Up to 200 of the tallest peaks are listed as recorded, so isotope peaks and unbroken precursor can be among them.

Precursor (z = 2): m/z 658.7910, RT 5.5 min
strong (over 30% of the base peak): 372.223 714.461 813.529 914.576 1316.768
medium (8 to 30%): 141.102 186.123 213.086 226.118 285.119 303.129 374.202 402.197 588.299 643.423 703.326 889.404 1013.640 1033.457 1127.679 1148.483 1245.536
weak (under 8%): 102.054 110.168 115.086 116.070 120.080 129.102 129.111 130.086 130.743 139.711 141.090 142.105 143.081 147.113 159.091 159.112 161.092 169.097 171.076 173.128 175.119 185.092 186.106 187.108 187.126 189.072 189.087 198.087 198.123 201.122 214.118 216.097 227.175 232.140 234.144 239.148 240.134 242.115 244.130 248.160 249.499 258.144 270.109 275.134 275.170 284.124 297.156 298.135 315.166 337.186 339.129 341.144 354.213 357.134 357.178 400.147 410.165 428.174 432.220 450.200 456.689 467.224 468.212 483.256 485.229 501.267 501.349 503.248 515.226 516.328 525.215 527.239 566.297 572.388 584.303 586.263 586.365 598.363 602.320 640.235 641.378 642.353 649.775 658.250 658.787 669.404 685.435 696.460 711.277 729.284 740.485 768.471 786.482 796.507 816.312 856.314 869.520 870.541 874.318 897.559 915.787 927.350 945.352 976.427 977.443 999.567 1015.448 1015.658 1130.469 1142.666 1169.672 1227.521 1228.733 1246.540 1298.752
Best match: APDGSWDSEPQK (very strong)
Error: -0.5 ppm
Bond coverage: 11 of 11
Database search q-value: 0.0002
Neutral mass: 1315.567 Da
Fragment annotation:
immonium E: 102.054
y1-H2O: 129.102
y1-NH3: 130.086
a2: 141.102
a2 isotope: 142.105
y1: 147.113
immonium W: 159.091
b2: 169.097
y2-NH3: 258.144
internal PDG: 270.109
y2: 275.170
b3: 284.124
b4: 341.144
y3-H2O: 354.213
y3: 372.223
b5-H2O: 410.165
b5: 428.174
y4-H2O: 483.256
y4: 501.267
y5: 588.299
internal PDGSWD: 658.250
precursor(2+): 658.787
y6: 703.326
b7-H2O: 711.277
b7: 729.284
b8: 816.312
y7: 889.404
b9-H2O: 927.350
b9: 945.352
y8: 976.427
y9-H2O: 1015.448
y9: 1033.457
y10-H2O: 1130.469
y10: 1148.483
y11-H2O: 1227.521
y11: 1245.536
y11 isotope: 1246.540

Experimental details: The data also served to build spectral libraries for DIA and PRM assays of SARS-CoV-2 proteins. Digest: trypsin. Source instrument: Orbitrap Fusion Lumos.